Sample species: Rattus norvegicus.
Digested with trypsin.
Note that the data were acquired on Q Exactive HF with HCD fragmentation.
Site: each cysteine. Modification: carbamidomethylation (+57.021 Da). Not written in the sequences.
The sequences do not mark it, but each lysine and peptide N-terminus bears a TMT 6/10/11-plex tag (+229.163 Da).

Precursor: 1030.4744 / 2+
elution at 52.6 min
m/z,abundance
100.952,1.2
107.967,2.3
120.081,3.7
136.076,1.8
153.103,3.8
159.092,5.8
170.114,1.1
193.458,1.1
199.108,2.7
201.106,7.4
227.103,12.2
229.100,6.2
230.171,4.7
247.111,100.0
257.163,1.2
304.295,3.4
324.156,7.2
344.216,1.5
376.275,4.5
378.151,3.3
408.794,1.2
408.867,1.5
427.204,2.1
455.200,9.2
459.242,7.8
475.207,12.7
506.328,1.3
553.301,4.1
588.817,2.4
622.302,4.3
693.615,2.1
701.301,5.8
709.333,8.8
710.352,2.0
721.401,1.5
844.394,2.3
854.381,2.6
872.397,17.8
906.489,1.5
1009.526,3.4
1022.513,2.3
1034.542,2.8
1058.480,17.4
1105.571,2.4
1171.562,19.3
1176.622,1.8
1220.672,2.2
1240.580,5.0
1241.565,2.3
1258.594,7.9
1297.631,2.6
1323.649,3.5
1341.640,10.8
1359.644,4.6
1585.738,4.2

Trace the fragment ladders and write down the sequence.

Precursor m/z 1030.4744, charge 2+, neutral mass 2058.934 Da.

For the y series, read from the C-terminus and start from water plus a proton (19.018):
y2 247.111: +228.093 = a gap that could be D + L/I, or E + V, or M + P, or N + N
y3 378.151: +131.040 = M
y4 475.207: +97.056 = P
y6 701.301: +226.094 = a gap that could be E + P
Step from the last y ion to MH+: 1358.64 = a gap, not read here

b ladder, read from the N-terminal end, beginning with a proton (1.007):
b1 344.216: +343.209 = N with the terminal +229.16
b2 459.242: +115.026 = D
b3 622.302: +163.060 = Y
b4 709.333: +87.031 = S
b5 872.397: +163.064 = Y
b6 1058.480: +186.083 = W
b7 1171.562: +113.082 = L/I
b8 1258.594: +87.032 = S
b9 1359.644: +101.050 = T
b11 1585.738: +226.094 = a gap that could be E + P

So far the sequence reads NDYSYWLST<gap 226.094>PM<gap 228.093>, with masses in place of the unread parts. L stands for leucine or isoleucine, which have the same mass.

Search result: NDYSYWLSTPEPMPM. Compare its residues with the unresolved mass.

Gap 226.094 -> PE (226.095)
Gap 228.093 -> PM (228.093)
Its calculated mass is 2058.927 Da, and the precursor gives 2058.934.

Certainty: confident, 99%
Assigned peaks: 136.076 (Imm-Y), 159.092 (Imm-W), 199.108 (int(TP)), 227.103 (int(PE)), 229.100 (y2-H2O), 230.171 (intact tag), 247.111 (y2), 324.156 (int(PEP)), 344.216 (b1), 378.151 (y3), 455.200 (int(PEPM)), 459.242 (b2), 475.207 (y4), 622.302 (b3), 701.301 (y6), 709.333 (b4), 854.381 (b5-H2O), 872.397 (b5), 1058.480 (b6), 1171.562 (b7), 1240.580 (b8-H2O), 1241.565 (b8-NH3), 1258.594 (b8), 1341.640 (b9-H2O), 1359.644 (b9), 1585.738 (b11)